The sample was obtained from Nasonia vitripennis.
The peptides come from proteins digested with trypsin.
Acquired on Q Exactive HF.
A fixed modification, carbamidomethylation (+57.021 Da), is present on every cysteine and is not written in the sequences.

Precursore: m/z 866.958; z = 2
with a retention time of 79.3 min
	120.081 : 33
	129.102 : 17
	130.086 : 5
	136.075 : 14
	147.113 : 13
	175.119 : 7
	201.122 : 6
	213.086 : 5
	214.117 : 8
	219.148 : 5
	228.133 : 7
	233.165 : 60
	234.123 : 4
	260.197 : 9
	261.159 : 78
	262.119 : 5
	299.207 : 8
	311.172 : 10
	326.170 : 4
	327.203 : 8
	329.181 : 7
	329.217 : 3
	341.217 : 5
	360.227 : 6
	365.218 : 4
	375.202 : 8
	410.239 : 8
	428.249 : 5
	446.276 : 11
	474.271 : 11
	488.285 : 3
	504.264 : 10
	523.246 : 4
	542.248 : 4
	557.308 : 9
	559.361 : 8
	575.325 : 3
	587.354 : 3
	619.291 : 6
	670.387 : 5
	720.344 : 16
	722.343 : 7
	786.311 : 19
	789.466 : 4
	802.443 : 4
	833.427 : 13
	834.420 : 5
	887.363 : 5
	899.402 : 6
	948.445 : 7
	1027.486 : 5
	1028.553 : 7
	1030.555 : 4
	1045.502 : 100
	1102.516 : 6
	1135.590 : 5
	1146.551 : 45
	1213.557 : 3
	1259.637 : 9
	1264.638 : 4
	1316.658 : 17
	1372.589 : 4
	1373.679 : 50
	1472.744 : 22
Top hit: IFVGGLTPDITDEDIK [0.99]
Formula: C78H125N17O27
Theoretical neutral mass: 1731.8931 Da
Backbone bonds with an ion: 13 of 15
Organism: Nasonia vitripennis
Neutral mass: 1731.901 Da
Residues the ladder does not order: I1-F2, E13-D14
Explained peaks:
	120.081 : 33 [immonium F]
	129.102 : 17 [y1-H2O]
	130.086 : 5 [y1-NH3]
	136.075 : 14 [?]
	147.113 : 13 [y1]
	175.119 : 7 [?]
	201.122 : 6 [?]
	213.086 : 5 [internal PD]
	214.117 : 8 [internal VGG]
	219.148 : 5 [?]
	228.133 : 7 [internal GGL]
	233.165 : 60 [a2]
	234.123 : 4 [?]
	260.197 : 9 [y2]
	261.159 : 78 [b2]
	262.119 : 5 [?]
	299.207 : 8 [?]
	311.172 : 10 [?]
	326.170 : 4 [internal PDI]
	327.203 : 8 [internal VGGL]
	329.181 : 7 [internal GGLT]
	329.217 : 3 [?]
	341.217 : 5 [?]
	360.227 : 6 [b3]
	365.218 : 4 [?]
	375.202 : 8 [?]
	410.239 : 8 [?]
	428.249 : 5 [?]
	446.276 : 11 [a5]
	474.271 : 11 [b5]
	488.285 : 3 [?]
	504.264 : 10 [y4]
	523.246 : 4 [?]
	542.248 : 4 [internal PDITD]
	557.308 : 9 [?]
	559.361 : 8 [a6]
	575.325 : 3 [?]
	587.354 : 3 [b6]
	619.291 : 6 [y5]
	670.387 : 5 [b7-H2O]
	720.344 : 16 [y6]
	722.343 : 7 [?]
	786.311 : 19 [?]
	789.466 : 4 [?]
	802.443 : 4 [?]
	833.427 : 13 [y7]
	834.420 : 5 [?]
	887.363 : 5 [?]
	899.402 : 6 [?]
	948.445 : 7 [y8]
	1027.486 : 5 [y9-H2O]
	1028.553 : 7 [?]
	1030.555 : 4 [?]
	1045.502 : 100 [y9]
	1102.516 : 6 [?]
	1135.590 : 5 [?]
	1146.551 : 45 [y10]
	1213.557 : 3 [?]
	1259.637 : 9 [y11]
	1264.638 : 4 [?]
	1316.658 : 17 [y12]
	1372.589 : 4 [?]
	1373.679 : 50 [y13]
	1472.744 : 22 [y14]